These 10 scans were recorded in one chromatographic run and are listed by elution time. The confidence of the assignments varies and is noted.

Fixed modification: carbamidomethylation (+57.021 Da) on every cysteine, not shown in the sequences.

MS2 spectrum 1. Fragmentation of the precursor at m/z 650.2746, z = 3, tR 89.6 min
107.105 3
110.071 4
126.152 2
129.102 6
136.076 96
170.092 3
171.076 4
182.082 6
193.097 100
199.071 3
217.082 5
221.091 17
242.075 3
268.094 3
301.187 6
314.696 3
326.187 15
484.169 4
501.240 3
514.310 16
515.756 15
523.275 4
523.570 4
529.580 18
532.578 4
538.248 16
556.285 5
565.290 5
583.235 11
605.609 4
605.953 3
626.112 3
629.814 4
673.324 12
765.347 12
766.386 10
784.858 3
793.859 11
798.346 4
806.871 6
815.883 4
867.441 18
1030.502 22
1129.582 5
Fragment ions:
- y3, 301.187
- y5, 514.310
- y6²⁺, 326.187
- y7, 766.386
- y8, 867.441
- y9, 1030.502
- y9²⁺, 515.756
- y10, 1129.582
- y10²⁺, 565.290
- y11²⁺, 629.814
- y12²⁺, 673.324
- b2, 221.091
- y1-H2O, 129.102
- y10-H2O²⁺, 556.285
- y14-H3PO4²⁺, 765.347
- y15-H3PO4²⁺, 815.883
- a2, 193.097
- internal SE-H2O, 199.071
- internal SE, 217.082
- immonium H, 110.071
- immonium Y, 136.076
Sequence: GYTS(+79.97)DSEVYTDHGRPGK
Reliability: 0.95
Not ruled out: none

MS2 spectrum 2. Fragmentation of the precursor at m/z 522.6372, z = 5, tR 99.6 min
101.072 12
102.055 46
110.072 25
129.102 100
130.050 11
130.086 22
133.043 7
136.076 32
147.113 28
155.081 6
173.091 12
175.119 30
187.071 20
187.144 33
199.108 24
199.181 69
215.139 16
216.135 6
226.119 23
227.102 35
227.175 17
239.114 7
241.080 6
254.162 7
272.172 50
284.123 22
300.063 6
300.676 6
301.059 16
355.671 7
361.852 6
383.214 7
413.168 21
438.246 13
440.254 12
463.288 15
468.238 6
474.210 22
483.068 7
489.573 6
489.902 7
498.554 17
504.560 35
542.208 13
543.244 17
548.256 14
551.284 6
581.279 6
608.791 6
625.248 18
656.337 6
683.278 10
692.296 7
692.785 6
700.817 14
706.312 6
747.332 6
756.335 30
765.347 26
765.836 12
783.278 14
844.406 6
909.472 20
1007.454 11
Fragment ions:
- y1, 147.113
- y4, 463.288
- y5²⁺, 300.676
- y7, 844.406
- y9²⁺, 551.284
- y10²⁺, 608.791
- b2, 227.175
- y1-H2O, 129.102
- y1-NH3, 130.086
- y12-H3PO4²⁺, 700.817
- y13-H3PO4²⁺, 765.347
- a2, 199.181
- internal PEG, 284.123
- internal PEGE, 413.168
- internal PEGEE, 542.208
- immonium E, 102.055
- immonium H, 110.072
Sequence: LLPEGEETLES(+79.97)DDEKDEHTSKK
Reliability: 0.90
Not ruled out: none

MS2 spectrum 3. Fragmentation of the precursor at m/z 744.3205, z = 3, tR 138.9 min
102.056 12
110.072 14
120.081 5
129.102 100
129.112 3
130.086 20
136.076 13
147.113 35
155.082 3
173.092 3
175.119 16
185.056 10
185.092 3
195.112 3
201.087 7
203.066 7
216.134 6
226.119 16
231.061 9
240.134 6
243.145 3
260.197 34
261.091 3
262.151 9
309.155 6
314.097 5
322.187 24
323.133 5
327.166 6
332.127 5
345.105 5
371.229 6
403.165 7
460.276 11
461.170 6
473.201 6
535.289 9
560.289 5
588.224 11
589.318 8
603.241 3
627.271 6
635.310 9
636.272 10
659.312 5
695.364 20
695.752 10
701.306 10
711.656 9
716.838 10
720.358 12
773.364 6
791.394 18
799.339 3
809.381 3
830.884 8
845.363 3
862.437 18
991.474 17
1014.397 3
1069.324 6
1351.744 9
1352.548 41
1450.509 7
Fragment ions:
- y1, 147.113
- y2, 260.197
- y4, 460.276
- y5, 589.318
- y6, 720.358
- y7, 791.394
- y8, 862.437
- y9, 991.474
- y10²⁺, 560.289
- b2, 231.061
- b3, 345.105
- b4, 473.201
- b5, 588.224
- b6, 701.306
- y1-H2O, 129.102
- y1-NH3, 130.086
- y3-H2O, 371.229
- y13-H3PO4²⁺, 716.838
- y15-H3PO4²⁺, 830.884
- b9-H3PO4, 1014.397
- b11-H3PO4²⁺, 636.272
- a2, 203.066
- precursor-H3PO4³⁺, 711.656
- internal AME, 332.127
- internal EAAM, 403.165
- internal MEAE, 461.170
- immonium E, 102.056
Sequence: DDNKDIDS(+79.97)EKEAAMEAEIK
Reliability: 0.99
Not ruled out: none

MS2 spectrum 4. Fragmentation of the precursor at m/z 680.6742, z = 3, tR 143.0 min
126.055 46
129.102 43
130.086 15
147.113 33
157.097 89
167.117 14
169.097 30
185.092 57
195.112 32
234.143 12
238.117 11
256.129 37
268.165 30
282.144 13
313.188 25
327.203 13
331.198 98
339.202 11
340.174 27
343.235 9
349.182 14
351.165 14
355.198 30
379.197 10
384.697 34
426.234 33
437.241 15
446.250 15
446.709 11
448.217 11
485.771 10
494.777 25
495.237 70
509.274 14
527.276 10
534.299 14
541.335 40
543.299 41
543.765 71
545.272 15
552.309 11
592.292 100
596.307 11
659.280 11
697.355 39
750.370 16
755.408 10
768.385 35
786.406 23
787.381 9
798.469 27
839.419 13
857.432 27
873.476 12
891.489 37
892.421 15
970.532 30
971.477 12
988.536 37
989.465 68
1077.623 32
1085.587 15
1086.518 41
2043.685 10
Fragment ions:
- y1, 147.113
- y2, 234.143
- y3, 331.198
- y5, 541.335
- y8, 892.421
- y8²⁺, 446.709
- y9, 989.465
- y9²⁺, 495.237
- y10, 1086.518
- y10²⁺, 543.765
- y11²⁺, 592.292
- b2, 185.092
- b3, 256.129
- b4, 355.198
- b5, 426.234
- b6, 527.276
- b9, 786.406
- b10, 857.432
- y1-H2O, 129.102
- y1-NH3, 130.086
- y3-H2O, 313.188
- y9-H3PO4, 891.489
- y9-H2O, 971.477
- y9-H3PO4²⁺, 446.250
- y10-H3PO4, 988.536
- y10-H3PO4²⁺, 494.777
- y11-H3PO4, 1085.587
- y11-H3PO4²⁺, 543.299
- b3-H2O, 238.117
- b6-H2O, 509.274
- b7-H2O, 596.307
- b8-H2O, 697.355
- b9-H2O, 768.385
- b10-H2O, 839.419
- a2, 157.097
- a4, 327.203
- internal PP-CO, 167.117
- internal PA, 169.097
- internal PP, 195.112
- internal PAV, 268.165
- internal PPS, 282.144
- internal PAVA, 339.202
- internal PPPS, 379.197
- internal PPSS(+79.97)PL, 659.280
Sequence: SPAVATSTAAPPPPSS(+79.97)PLPSK
Reliability: 0.85
Not ruled out: SPAVATSTAAPPPPS(+79.97)SPLPSK, probability 0.15
Positional isomers that this scan does not fully resolve.

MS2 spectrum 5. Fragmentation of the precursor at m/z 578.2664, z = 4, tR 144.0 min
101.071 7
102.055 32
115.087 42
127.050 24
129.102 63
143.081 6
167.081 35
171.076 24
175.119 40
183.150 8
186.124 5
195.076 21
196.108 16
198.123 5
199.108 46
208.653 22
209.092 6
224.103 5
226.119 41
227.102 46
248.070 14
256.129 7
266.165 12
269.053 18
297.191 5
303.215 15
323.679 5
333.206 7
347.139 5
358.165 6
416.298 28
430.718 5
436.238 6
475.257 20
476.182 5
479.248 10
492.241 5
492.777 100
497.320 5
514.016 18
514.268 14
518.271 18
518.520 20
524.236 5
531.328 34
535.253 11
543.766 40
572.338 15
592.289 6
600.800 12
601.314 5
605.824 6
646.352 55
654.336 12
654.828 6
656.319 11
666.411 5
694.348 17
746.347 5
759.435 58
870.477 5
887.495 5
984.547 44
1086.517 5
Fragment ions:
- y1, 175.119
- y2, 303.215
- y3, 416.298
- y3²⁺, 208.653
- y4, 531.328
- y4²⁺, 266.165
- y5, 646.352
- y5²⁺, 323.679
- y6, 759.435
- y7, 887.495
- y8, 984.547
- y8²⁺, 492.777
- y10²⁺, 605.824
- y12³⁺, 492.241
- b2, 269.053
- b2-H3PO4, 171.076
- immonium Q, 101.071
- immonium E, 102.055
Sequence: TS(+79.97)PLKDNPS(+79.97)PEPQLDDIKR
Reliability: 0.95
Not ruled out: none

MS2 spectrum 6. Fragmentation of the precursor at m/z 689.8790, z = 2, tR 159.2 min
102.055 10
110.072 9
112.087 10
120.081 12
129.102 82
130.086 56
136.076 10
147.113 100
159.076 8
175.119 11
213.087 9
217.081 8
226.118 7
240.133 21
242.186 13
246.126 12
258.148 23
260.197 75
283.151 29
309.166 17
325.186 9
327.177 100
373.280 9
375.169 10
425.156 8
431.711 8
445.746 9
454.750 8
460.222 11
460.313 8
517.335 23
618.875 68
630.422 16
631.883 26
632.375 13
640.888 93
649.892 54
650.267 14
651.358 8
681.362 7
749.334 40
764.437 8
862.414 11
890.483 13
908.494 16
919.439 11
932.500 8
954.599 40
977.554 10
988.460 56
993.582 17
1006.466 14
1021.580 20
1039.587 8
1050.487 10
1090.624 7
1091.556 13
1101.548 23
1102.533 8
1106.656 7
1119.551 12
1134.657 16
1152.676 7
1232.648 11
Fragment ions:
- y1, 147.113
- y2, 260.197
- y3, 373.280
- y4, 460.313
- y5, 517.335
- y6, 630.422
- y9, 954.599
- b3, 425.156
- b5, 650.267
- b6, 749.334
- b6²⁺, 375.169
- b7, 862.414
- b7²⁺, 431.711
- b8, 919.439
- b8²⁺, 460.222
- b9, 1006.466
- b10, 1119.551
- b11, 1232.648
- y1-H2O, 129.102
- y1-NH3, 130.086
- y2-H2O, 242.186
- b3-H3PO4, 327.177
- b6-H3PO4, 651.358
- b7-H3PO4, 764.437
- b9-H3PO4, 908.494
- b9-H2O, 988.460
- b9-H3PO4²⁺, 454.750
- b10-H3PO4, 1021.580
- b10-H2O, 1101.548
- b10-NH3, 1102.533
- b11-H3PO4, 1134.657
- a10, 1091.556
- precursor-H3PO4²⁺, 640.888
- precursor-NH3²⁺, 681.362
- internal PQ, 226.118
- internal PQV, 325.186
- immonium R-NH3, 112.087
Sequence: RTS(+79.97)PQVLGSILK
Reliability: 0.90
Not ruled out: RT(+79.97)SPQVLGSILK, probability 0.10
Positional isomers that this scan does not fully resolve.

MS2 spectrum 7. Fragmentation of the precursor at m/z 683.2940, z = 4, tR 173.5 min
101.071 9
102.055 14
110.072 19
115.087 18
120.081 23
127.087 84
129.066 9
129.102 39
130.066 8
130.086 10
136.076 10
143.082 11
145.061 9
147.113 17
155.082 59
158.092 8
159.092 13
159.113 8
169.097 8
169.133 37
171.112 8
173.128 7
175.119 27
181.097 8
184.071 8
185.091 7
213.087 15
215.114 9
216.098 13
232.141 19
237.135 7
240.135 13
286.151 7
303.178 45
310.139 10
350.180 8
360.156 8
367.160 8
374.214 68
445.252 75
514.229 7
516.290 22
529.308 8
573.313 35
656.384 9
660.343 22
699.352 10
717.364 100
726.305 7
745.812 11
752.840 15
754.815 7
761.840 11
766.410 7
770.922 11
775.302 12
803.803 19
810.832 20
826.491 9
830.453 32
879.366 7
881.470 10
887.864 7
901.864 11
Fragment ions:
- y1, 175.119
- y2, 232.141
- y3, 303.178
- y4, 374.214
- y5, 445.252
- y6, 516.290
- y7, 573.313
- y8, 660.343
- y9, 717.364
- y10, 830.453
- b2, 155.082
- b4, 367.160
- b5, 514.229
- y1-NH3, 158.092
- y2-NH3, 215.114
- y3-NH3, 286.151
- y9-H2O, 699.352
- y9-H2O²⁺, 350.180
- b14-H3PO4²⁺, 803.803
- b16-H3PO4²⁺, 901.864
- a2, 127.087
- internal GA-CO, 101.071
- internal AA-CO, 115.087
- internal GA, 129.066
- internal AA, 143.082
- internal GS, 145.061
- internal LG, 171.112
- internal PD-CO, 185.091
- internal PD, 213.087
- internal SGA, 216.098
- internal PPD, 310.139
- internal PDF, 360.156
- immonium E, 102.055
- immonium F, 120.081
Sequence: GPPDFS(+79.97)SDEEREPT(+79.97)PVLGSGAAAAGR
Reliability: 0.40
Not ruled out: GPPDFSS(+79.97)DEEREPT(+79.97)PVLGSGAAAAGR, probability 0.35; GPPDFS(+79.97)S(+79.97)DEEREPTPVLGSGAAAAGR, probability 0.20
Positional isomers that this scan does not fully resolve.

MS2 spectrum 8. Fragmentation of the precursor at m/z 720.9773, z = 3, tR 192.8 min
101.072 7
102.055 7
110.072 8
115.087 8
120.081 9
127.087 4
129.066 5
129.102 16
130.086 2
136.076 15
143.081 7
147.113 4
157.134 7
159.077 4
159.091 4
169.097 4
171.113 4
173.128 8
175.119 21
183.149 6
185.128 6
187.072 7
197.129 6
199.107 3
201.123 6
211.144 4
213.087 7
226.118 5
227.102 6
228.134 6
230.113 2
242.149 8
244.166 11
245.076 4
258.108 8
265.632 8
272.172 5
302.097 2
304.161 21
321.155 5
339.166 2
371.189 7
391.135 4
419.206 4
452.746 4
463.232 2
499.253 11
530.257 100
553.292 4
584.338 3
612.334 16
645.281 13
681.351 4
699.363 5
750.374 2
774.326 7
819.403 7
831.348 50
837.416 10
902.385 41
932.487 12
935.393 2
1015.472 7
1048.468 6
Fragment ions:
- y1, 175.119
- y2, 304.161
- y4, 530.257
- y4²⁺, 265.632
- y5, 645.281
- y6, 774.326
- y7, 831.348
- y8, 902.385
- y9, 1015.472
- b2, 143.081
- b3, 242.149
- b5, 499.253
- b6, 612.334
- b7, 699.363
- b7-H2O, 681.351
- b9-H3PO4, 935.393
- b10-H3PO4, 1048.468
- a2, 115.087
- a6, 584.338
- internal AG, 129.066
- internal LA-CO, 157.134
- internal GE-CO, 159.077
- internal AV, 171.113
- internal LS-CO, 173.128
- internal LA, 185.128
- internal GE, 187.072
- internal PE-CO, 199.107
- internal LS, 201.123
- internal DP, 213.087
- internal PE, 227.102
- internal VQ, 228.134
- internal QE-CO, 230.113
- internal ED, 245.076
- internal QE, 258.108
- internal GED, 302.097
- internal QEL, 371.189
- immonium Q, 101.072
- immonium E, 102.055
Sequence: AAVQELSS(+79.97)S(+79.97)ILAGEDPEER
Reliability: 0.60
Not ruled out: AAVQELS(+79.97)SS(+79.97)ILAGEDPEER, probability 0.20; AAVQELS(+79.97)S(+79.97)SILAGEDPEER, probability 0.15
Positional isomers that this scan does not fully resolve.

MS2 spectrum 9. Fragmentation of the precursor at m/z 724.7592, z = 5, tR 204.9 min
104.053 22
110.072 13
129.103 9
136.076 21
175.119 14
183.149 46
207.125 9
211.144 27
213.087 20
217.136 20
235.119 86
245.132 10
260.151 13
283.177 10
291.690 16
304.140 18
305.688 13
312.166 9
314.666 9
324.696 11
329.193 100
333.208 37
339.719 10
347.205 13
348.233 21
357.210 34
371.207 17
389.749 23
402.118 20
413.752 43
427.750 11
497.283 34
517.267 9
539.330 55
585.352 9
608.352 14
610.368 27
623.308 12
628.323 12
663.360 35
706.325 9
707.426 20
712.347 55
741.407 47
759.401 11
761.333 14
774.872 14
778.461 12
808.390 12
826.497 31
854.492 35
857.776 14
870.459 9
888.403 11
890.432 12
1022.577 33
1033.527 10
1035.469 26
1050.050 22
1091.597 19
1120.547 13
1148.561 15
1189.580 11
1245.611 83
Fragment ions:
- y1, 175.119
- y3, 329.193
- y5, 539.330
- y6, 706.325
- y10, 1120.547
- y13²⁺, 761.333
- b4, 497.283
- b5, 610.368
- b5²⁺, 305.688
- b6, 741.407
- b6²⁺, 371.207
- b7, 854.492
- b7²⁺, 427.750
- b18²⁺, 1050.050
- y3-NH3, 312.166
- y6-H3PO4, 608.352
- y7-H3PO4, 707.426
- y8-H3PO4, 778.461
- y10-H3PO4, 1022.577
- y11-H3PO4, 1189.580
- y13-H3PO4²⁺, 712.347
- a7, 826.497
- internal LP-CO, 183.149
- internal PH-CO, 207.125
- internal LP, 211.144
- internal PD, 213.087
- internal IM-CO, 217.136
- internal PH, 235.119
- internal IM, 245.132
- internal PHS(+79.97), 402.118
- internal PLFAR, 585.352
- immonium M, 104.053
- immonium H, 110.072
- immonium Y, 136.076
Sequence: RKPDIMLPLFARPGMYPDPHS(+79.97)PFAVS(+79.97)PIPGR
Reliability: 0.90
Not ruled out: none

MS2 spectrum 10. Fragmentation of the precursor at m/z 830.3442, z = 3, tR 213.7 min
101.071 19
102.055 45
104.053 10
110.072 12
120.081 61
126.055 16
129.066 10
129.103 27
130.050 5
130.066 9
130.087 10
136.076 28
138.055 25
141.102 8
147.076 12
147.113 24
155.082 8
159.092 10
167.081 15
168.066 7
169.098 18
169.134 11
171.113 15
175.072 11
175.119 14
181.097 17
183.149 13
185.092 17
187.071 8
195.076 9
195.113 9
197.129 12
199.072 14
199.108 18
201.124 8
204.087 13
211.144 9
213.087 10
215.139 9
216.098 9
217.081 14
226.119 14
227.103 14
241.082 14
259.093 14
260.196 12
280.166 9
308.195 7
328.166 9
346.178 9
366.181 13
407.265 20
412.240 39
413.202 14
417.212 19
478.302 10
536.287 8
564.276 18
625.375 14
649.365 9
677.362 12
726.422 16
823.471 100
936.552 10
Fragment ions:
- y1, 147.113
- y2, 260.196
- y3, 407.265
- y4, 478.302
- y5, 625.375
- y6, 726.422
- y7, 823.471
- y7²⁺, 412.240
- y8, 936.552
- b2, 175.072
- y1-H2O, 129.103
- y1-NH3, 130.087
- a2, 147.076
- internal PTF-H2O, 328.166
- internal PTF, 346.178
- internal FAF, 366.181
- internal PTFA, 417.212
- internal PTFAFL, 677.362
- immonium E, 102.055
- immonium F, 120.081
Sequence: SSPS(+79.97)LDSGDSDS(+79.97)EELPTFAFLK
Reliability: 0.10
Not ruled out: SSPS(+79.97)LDS(+79.97)GDSDSEELPTFAFLK, probability 0.10; SSPSLDS(+79.97)GDSDS(+79.97)EELPTFAFLK, probability 0.10; SSPS(+79.97)LDSGDS(+79.97)DSEELPTFAFLK, probability 0.10
Positional isomers that this scan does not fully resolve.

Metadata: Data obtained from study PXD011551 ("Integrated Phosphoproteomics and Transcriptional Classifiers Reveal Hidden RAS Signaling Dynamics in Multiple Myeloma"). organism=Homo sapiens. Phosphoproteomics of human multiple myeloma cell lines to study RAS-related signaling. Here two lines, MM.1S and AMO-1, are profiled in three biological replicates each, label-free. Conditions of this sample: health: multiple myeloma; strain: AMO-1; extract: phosphopeptide enrichment (Fe3+-IMAC). The proteins were cleaved with trypsin. Instrument used: Q Exactive Plus. Fragmentation used: HCD.